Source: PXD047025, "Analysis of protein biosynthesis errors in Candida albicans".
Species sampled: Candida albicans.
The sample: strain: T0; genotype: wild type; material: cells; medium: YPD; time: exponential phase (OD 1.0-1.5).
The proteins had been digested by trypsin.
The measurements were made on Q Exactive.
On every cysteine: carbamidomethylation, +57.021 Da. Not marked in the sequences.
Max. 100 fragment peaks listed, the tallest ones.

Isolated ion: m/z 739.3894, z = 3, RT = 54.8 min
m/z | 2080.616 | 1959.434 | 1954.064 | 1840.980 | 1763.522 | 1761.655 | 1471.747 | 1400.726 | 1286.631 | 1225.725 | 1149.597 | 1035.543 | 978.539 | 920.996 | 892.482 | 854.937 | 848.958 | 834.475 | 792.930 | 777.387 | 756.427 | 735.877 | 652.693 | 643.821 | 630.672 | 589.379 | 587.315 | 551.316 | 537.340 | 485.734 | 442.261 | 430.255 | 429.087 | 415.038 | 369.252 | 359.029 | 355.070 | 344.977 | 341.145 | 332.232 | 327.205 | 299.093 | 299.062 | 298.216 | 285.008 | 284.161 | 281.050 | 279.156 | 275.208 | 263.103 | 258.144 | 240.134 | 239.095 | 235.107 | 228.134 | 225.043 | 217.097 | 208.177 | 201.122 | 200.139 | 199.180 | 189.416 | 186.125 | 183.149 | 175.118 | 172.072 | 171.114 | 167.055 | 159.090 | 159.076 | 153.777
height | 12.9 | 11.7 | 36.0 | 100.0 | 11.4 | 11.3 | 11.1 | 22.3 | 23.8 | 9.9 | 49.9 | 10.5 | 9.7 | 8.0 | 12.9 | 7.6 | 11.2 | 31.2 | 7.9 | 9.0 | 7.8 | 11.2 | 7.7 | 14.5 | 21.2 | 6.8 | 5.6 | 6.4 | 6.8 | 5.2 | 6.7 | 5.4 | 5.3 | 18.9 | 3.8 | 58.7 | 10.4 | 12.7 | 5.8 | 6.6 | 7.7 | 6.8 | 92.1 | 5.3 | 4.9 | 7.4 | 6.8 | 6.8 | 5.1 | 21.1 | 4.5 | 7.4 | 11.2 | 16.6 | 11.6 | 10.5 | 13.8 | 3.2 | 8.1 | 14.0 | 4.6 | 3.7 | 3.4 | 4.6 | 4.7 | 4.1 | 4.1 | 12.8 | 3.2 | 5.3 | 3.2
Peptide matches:
* FDLGSLLALHGEGSTEEKGKK	high
PTMs: none
Formula: C97H158N26O33
Calculated monoisotopic mass: 2215.1485 Da
Mass error: -0.9 ppm
Share of listed intensity explained: 36%
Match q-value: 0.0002
Protein: Small ribosomal subunit protein eS1 (RPS1, P40910)
Species: Candida albicans
Peak annotations: 1840.980: y(18), 1149.597: y(11), 1954.064: y(19), 1286.631: y(12), 263.103: b(2), 235.107: a(2), 643.821: y(12)²⁺, 892.482: y(17)²⁺, 735.877: y(14)²⁺, 848.958: y(16)²⁺, 1035.543: b(20)²⁺, 920.996: y(18)²⁺, 240.134: int LGS-H2O, 332.232: y(3), 275.208: y(2), 258.144: int LGS